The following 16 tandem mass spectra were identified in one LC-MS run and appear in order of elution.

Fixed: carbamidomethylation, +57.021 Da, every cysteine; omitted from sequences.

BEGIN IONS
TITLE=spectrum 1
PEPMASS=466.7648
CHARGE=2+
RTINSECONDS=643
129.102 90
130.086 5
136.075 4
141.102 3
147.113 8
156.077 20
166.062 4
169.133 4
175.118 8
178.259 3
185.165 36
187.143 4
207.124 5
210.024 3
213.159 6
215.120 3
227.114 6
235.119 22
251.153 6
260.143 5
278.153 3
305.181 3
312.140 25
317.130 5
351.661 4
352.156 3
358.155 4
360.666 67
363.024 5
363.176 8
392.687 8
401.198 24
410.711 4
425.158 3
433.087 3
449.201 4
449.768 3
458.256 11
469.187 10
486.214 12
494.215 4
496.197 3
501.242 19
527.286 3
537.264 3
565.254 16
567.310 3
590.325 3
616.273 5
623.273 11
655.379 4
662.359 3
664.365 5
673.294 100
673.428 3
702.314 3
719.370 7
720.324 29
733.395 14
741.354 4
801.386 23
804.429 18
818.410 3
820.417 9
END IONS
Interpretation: KAAALEAMK, probability 0.90
Bonds covered: 5 of 8
Source protein: Stress-induced-phosphoprotein 1 (Stip1, Q60864)
Residues whose order the peaks leave open: A4-A7
Assigned peaks: y1-H2O (129.102), y1-NH3 (130.086), y1 (147.113), y2-H2O (260.143), y2 (278.153), parent-NH3^2 (458.256), b6-NH3 (567.310), b7 (655.379), y6 (662.359), y7 (733.395), y8 (804.429)

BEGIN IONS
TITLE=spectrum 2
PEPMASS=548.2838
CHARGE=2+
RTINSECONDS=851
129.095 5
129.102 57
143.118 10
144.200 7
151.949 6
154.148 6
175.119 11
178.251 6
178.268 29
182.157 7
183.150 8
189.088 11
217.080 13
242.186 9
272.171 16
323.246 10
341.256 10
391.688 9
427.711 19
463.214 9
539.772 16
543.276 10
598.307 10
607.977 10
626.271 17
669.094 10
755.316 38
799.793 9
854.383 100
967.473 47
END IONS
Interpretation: KLVEYCQR, probability 0.99
Bonds covered: 6 of 7
Source protein: Cytosolic 10-formyltetrahydrofolate dehydrogenase (Aldh1l1, Q8R0Y6)
Residues whose order the peaks leave open: C6-Q7
Assigned peaks: y1 (175.119), b2 (242.186), b3-H2O (323.246), b3 (341.256), y3 (463.214), parent-NH3^2 (539.772), y4 (626.271), y5 (755.316), y6 (854.383), y7 (967.473)

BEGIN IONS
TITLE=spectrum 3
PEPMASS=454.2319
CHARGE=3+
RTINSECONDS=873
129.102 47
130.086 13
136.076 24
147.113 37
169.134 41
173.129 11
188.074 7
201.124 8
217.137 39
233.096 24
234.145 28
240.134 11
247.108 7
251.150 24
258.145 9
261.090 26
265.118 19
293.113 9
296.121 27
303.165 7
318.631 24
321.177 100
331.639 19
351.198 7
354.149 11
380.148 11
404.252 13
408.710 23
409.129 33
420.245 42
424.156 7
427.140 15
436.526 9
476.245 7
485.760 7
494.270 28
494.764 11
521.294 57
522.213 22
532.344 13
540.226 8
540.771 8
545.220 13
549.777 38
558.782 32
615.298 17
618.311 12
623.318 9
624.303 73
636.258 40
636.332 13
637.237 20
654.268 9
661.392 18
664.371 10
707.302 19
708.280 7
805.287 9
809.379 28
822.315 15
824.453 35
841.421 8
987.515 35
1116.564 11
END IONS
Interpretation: IMEYYEKKEK, probability 0.99
Bonds covered: 8 of 9
Source protein: V-type proton ATPase subunit E 1 (Atp6v1e1, P50518)
Residues whose order the peaks leave open: K8-E9
Assigned peaks: y1-H2O (129.102), y1-NH3 (130.086), immonium Y (136.076), y1 (147.113), a2 (217.137), y2-H2O (258.145), y3 (404.252), internal MEY (424.156), y7^2 (494.270), y4 (532.344), y8-H2O^2 (549.777), y8^2 (558.782), y9-H2O^2 (615.298), y9^2 (624.303), y5 (661.392), y6 (824.453), y7 (987.515), y8 (1116.564)

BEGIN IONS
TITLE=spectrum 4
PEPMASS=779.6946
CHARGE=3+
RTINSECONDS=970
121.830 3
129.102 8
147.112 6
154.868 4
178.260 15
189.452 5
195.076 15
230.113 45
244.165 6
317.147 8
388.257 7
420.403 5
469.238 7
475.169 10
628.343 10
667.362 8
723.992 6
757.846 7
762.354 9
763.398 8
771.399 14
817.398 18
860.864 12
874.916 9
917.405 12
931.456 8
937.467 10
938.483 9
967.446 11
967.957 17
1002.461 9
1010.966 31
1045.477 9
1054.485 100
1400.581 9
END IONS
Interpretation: TQSSGQDGRPQEEPHAEDLQK, probability 0.90
Bonds covered: 9 of 20
Source protein: Phosphatidylinositol 4-phosphate 5-kinase type-1 gamma (Pip5k1c, O70161)
Residues whose order the peaks leave open: T1-Q2, G5-Q6, G8-R9, P10-E13, P14-D18, L19-Q20
Assigned peaks: y1-H2O (129.102), y1 (147.112), b2 (230.113), b3 (317.147), y3 (388.257), y8^2 (469.238), y14^2 (817.398), y15^2 (874.916), b9 (917.405), y8 (937.467), y17^2 (967.446), y17^2 13C (967.957), y18-NH3^2 (1002.461), y18^2 (1010.966), y19-H2O^2 (1045.477), y19^2 (1054.485), b13 (1400.581)

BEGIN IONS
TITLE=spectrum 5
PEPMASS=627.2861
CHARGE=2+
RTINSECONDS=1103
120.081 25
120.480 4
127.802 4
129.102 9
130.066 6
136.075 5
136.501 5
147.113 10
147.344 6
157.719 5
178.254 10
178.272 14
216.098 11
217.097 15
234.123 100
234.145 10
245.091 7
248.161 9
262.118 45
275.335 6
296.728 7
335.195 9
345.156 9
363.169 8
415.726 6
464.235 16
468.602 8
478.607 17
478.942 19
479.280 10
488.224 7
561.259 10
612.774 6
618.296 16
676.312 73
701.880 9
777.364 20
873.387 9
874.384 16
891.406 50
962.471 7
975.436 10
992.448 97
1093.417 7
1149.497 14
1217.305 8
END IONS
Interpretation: NFTNTPDESTK, probability 0.99
Bonds covered: 8 of 10
Source protein: Protein IMPACT (Impact, O55091)
Residues whose order the peaks leave open: N1-F2, P6-D7
Assigned peaks: immonium F (120.081), y1-H2O (129.102), y1 (147.113), internal TN (216.098), a2 (234.123), b2-NH3 (245.091), y2 (248.161), b2 (262.118), y3 (335.195), b3-H2O (345.156), b3 (363.169), y4 (464.235), y9-NH3^2 (488.224), y5-H2O (561.259), y6 (676.312), y7 (777.364), y8-H2O (873.387), y8-NH3 (874.384), y8 (891.406), y9-NH3 (975.436), y9 (992.448)

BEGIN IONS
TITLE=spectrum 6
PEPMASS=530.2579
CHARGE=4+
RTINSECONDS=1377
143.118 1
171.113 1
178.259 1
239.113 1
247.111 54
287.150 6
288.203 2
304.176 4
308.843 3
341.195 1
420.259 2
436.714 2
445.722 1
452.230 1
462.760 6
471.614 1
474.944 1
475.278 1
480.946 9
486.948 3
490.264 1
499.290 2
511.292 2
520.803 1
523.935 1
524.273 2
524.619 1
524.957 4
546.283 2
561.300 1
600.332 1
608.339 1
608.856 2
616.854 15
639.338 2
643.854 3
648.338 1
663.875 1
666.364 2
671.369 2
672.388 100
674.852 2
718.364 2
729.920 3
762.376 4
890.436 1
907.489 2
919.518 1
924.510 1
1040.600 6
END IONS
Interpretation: THNVCASASVHEIHESALR, probability 0.90
Bonds covered: 7 of 18
Source protein: Centriole, cilia and spindle-associated protein (Ccsap, Q8QZT2)
Residues whose order the peaks leave open: T1-H2, N3-V4, C5-A6, S9-V10, H11-A17, L18-R19
Assigned peaks: b2 (239.113), y2 (288.203), b4 (452.230), y9^2 (546.283), y11^2 (639.338), y12^2 (674.852), y13^2 (718.364)

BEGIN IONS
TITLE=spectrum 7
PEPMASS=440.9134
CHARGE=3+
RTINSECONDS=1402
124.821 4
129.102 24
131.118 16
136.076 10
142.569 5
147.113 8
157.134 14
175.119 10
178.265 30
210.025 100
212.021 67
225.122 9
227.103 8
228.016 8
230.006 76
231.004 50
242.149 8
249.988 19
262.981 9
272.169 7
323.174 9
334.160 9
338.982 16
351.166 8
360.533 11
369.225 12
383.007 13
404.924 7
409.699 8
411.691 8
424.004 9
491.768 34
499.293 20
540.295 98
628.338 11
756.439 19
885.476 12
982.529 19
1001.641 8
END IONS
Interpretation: IQPPEKEGGLPR, probability 0.99
Bonds covered: 8 of 11
Source protein: Plasma membrane calcium-transporting ATPase 4 (Atp2b4, Q6Q477)
Residues whose order the peaks leave open: I1-Q2, G8-L10
Assigned peaks: y1 (175.119), b2-NH3 (225.122), b2 (242.149), y2 (272.169), y10^3 (360.533), y9^2 (491.768), y5 (499.293), y10^2 (540.295), y6 (628.338), y7 (756.439), y8 (885.476), y9 (982.529)

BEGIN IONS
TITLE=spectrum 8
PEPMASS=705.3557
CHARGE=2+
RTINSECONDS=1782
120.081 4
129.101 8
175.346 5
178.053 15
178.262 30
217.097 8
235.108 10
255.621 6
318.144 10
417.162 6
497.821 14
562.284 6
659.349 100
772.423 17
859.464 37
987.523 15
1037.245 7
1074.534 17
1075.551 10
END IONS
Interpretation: FSTSQSLPASQTR, probability 0.99
Bonds covered: 7 of 12
Source protein: Murinoglobulin-1 (Mug1, P28665)
Residues whose order the peaks leave open: F1-S2, A9-R13
Assigned peaks: immonium F (120.081), b2-H2O (217.097), b2 (235.108), b3-H2O (318.144), y5 (562.284), y6 (659.349), y7 (772.423), y8 (859.464), y9 (987.523), y10 (1074.534)

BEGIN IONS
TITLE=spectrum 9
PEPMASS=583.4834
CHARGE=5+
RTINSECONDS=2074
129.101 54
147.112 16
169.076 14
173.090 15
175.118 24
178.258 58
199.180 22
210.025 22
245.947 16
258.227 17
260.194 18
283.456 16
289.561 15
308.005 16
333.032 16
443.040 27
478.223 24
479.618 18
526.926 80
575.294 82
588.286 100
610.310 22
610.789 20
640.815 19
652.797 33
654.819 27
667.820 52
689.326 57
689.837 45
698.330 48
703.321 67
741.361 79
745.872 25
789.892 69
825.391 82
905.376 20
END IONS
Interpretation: KDEGKAPHWTSASLTEAAAHPHSPEMK, probability 0.90
Bonds covered: 7 of 26
Source protein: Microtubule-associated protein 2 (Map2, P20357)
Residues whose order the peaks leave open: K1-A12, A17-H20, P21-M26
Assigned peaks: y1-H2O (129.101), y1 (147.112), y11^2 (588.286), b11-NH3^2 (610.789), y12^2 (652.797), b12^2 (654.819), b13-H2O^2 (689.326), b13^2 (698.330), y13^2 (703.321), b14-H2O^2 (745.872), y7 (825.391)

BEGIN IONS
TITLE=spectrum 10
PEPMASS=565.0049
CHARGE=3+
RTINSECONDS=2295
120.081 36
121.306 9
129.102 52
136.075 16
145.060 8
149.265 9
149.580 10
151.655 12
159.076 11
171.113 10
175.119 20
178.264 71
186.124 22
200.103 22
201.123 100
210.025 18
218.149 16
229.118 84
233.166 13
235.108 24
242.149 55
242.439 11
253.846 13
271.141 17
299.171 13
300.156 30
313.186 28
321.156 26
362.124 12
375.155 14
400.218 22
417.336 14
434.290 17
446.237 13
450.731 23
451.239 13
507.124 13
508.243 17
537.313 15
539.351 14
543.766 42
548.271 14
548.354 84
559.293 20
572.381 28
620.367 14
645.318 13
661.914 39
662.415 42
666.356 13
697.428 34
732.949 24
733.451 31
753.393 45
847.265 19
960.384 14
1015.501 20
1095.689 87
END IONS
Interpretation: DLAAGAVPANLKPSKIK, probability 0.90
Bonds covered: 5 of 16
Source protein: Microtubule-associated protein 1A (Map1a, Q9QYR6)
Residues whose order the peaks leave open: D1-L2, G5-V7, P8-K12, P13-K17
Assigned peaks: y1-H2O (129.102), internal AAG (200.103), a2 (201.123), b2 (229.118), internal AAGA (271.141), internal ANL (299.171), b3 (300.156), internal KPS (313.186), y10-H2O^2 (539.351), y10^2 (548.354), y5 (572.381), y13^2 (661.914), y13^2 13C (662.415), y14^2 (697.428), y15^2 (732.949), y15^2 13C (733.451), y10 (1095.689)

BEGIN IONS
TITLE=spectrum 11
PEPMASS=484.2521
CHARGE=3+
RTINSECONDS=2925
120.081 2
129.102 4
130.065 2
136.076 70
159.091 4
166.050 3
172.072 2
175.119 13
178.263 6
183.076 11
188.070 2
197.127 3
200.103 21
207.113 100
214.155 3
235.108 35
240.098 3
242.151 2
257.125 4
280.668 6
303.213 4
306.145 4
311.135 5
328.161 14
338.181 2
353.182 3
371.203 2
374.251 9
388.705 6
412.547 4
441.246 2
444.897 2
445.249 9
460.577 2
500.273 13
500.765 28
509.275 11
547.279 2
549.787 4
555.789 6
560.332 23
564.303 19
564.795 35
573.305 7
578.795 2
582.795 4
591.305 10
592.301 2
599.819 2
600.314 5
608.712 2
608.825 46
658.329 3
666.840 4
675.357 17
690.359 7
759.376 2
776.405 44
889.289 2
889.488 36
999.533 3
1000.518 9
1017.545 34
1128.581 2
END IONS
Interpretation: AYAQQLTDWAKR, probability 0.99
Bonds covered: 11 of 11
Source protein: Protein kinase C and casein kinase substrate in neurons protein 1 (Pacsin1, Q61644)
Residues whose order the peaks leave open: none
Assigned peaks: immonium Y (136.076), immonium W (159.091), y1 (175.119), internal AQ (200.103), a2 (207.113), internal QL-CO (214.155), b2 (235.108), internal QL (242.151), internal QQ (257.125), y4^2 (280.668), y2 (303.213), b3 (306.145), internal AQQ (328.161), y5^2 (338.181), y3 (374.251), y6^2 (388.705), internal AQQL (441.246), y7^2 (445.249), y11^3 (460.577), y8-H2O^2 (500.273), y8-NH3^2 (500.765), y8^2 (509.275), y4 (560.332), y9-H2O^2 (564.303), y9-NH3^2 (564.795), y9^2 (573.305), y10-H2O^2 (599.819), y10-NH3^2 (600.314), y10^2 (608.825), b6-NH3 (658.329), b6 (675.357), y11^2 (690.359), b7-NH3 (759.376), b7 (776.405), y7 (889.488), y8-H2O (999.533), y8-NH3 (1000.518), y8 (1017.545), y9-NH3 (1128.581)

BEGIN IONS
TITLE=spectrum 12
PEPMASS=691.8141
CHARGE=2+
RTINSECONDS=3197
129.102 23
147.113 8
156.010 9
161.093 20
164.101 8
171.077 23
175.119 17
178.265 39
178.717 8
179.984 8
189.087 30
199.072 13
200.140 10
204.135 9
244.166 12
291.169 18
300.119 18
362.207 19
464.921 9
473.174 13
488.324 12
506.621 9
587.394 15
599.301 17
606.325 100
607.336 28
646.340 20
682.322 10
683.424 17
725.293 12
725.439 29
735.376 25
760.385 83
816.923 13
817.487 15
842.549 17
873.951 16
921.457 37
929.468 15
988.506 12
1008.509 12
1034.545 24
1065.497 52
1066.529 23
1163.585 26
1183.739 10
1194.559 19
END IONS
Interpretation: TSEGSWEPFASGK, probability 0.99
Bonds covered: 9 of 12
Source protein: Transthyretin (Ttr, P07309)
Residues whose order the peaks leave open: T1-S2, G4-S5, P8-F9
Assigned peaks: y1-H2O (129.102), y1 (147.113), a2 (161.093), b2-H2O (171.077), b2 (189.087), y2 (204.135), y3 (291.169), b3-H2O (300.119), y4 (362.207), y6 (606.325), y7 (735.376), y8 (921.457), y10 (1065.497), y11 (1194.559)
Likely also present: VTQNLPMKEGCTEVSLLR (3+), giving y1 (175.119), y4 (488.324), y5 (587.394), y7 (817.487), y10 (1163.585)

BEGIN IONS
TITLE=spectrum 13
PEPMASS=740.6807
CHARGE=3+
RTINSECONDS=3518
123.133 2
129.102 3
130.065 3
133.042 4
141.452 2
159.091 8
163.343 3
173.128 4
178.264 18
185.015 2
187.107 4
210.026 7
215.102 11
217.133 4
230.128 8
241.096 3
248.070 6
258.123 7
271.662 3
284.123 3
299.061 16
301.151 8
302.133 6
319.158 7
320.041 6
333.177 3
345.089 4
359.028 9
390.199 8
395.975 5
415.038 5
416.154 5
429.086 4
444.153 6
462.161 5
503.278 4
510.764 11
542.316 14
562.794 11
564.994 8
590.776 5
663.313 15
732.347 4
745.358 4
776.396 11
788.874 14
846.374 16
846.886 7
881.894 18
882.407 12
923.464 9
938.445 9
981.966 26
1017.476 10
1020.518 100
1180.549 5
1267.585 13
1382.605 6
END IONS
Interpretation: WASLADSYSDAGLPEDGPGRR, probability 0.90
Bonds covered: 9 of 20
Source protein: Centrosomal protein of 170 kDa protein B (Cep170b, Q80U49)
Residues whose order the peaks leave open: Y8-D10, A11-D16, G17-R21
Assigned peaks: immonium W (159.091), a2 (230.128), b2 (258.123), y5^2 (271.662), y5 (542.316), y11^2 (562.794), y14^2 (745.358), y15^2 (788.874), y16^2 (846.374), y17^2 (881.894), y18^2 (938.445), y19^2 (981.966), y20^2 (1017.476)
Likely also present: VDSCPFICLGGEK (2+), giving b2 (215.102), b3 (302.133), y3 (333.177), y4 (390.199), y6 (663.313), y7 (776.396), y8 (923.464), y9 (1020.518), y10 (1180.549), y11 (1267.585), y12 (1382.605)

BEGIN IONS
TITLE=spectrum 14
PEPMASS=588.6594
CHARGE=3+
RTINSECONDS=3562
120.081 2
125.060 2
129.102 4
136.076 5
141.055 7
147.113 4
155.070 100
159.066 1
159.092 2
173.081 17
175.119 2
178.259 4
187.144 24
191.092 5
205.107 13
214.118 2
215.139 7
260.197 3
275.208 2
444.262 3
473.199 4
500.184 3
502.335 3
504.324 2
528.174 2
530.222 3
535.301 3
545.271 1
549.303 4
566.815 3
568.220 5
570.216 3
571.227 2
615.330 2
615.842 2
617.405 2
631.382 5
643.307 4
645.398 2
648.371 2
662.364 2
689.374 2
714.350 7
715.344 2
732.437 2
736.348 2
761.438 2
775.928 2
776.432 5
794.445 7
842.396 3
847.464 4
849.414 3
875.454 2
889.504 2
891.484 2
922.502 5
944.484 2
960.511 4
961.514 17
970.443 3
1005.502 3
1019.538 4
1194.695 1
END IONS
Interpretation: NVHLAPGWLMQLEKK, probability 0.90
Bonds covered: 9 of 14
Source protein: Cytoplasmic dynein 1 heavy chain 1 (Dync1h1, Q9JHU4)
Residues whose order the peaks leave open: N1-V2, H3-A5, Q11-E13
Assigned peaks: y1-H2O (129.102), y1 (147.113), immonium W (159.092), b2 (214.118), y2 (275.208), b5 (535.301), y9^2 (566.815), y10^2 (615.330), y5 (645.398), b7 (689.374), y13^2 (775.928), y6 (776.432), a8 (847.464), b8 (875.454), y7 (889.504)
Likely also present: DREELAQQYETILR (3+), giving y1 (175.119), y4 (502.335), b4 (530.222), y5 (631.382), b5 (643.307), y6 (794.445), b7 (842.396), y7 (922.502)

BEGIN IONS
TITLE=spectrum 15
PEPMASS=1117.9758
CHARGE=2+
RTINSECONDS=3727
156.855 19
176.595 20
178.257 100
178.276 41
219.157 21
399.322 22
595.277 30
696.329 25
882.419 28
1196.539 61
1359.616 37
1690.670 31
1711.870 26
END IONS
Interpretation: TTNDLEDSYGQEWTYEQR, probability 0.90
Bonds covered: 6 of 17
Source protein: Sodium/potassium-transporting ATPase subunit alpha-2 (Atp1a2, Q6PIE5)
Residues whose order the peaks leave open: T1-L5, E6-S8, G10-E12, Y15-R18
Assigned peaks: y4 (595.277), y5 (696.329), y6 (882.419), y9 (1196.539), y10 (1359.616), y13 (1690.670)

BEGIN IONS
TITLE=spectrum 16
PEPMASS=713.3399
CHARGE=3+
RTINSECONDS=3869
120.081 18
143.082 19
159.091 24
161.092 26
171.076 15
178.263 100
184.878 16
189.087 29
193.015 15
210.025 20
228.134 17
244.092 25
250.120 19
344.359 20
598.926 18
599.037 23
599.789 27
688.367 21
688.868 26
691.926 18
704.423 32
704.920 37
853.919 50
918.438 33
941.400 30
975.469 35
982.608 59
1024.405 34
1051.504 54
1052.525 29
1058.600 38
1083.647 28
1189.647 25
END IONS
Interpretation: STNEAMEWMNSKLNLQNK, probability 0.90
Bonds covered: 6 of 17
Source protein: Heat shock 70 kDa protein 4 (Hspa4, Q61316)
Residues whose order the peaks leave open: S1-T2, A5-E7, N10-K18
Assigned peaks: immonium W (159.091), a2 (161.092), b2-H2O (171.076), b2 (189.087), y11^2 (688.367), y11^2 13C (688.868), y14^2 (853.919), y15^2 (918.438), y16^2 (975.469), y9 (1058.600), y10 (1189.647)

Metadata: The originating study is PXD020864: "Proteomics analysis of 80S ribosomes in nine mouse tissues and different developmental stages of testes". Organism(s): Mus musculus. Sample conditions: material: brain; time: adult; extract: 80S ribosome (monosome) proteins. The digest was prepared with trypsin. Instrument: Orbitrap Fusion Lumos, HCD.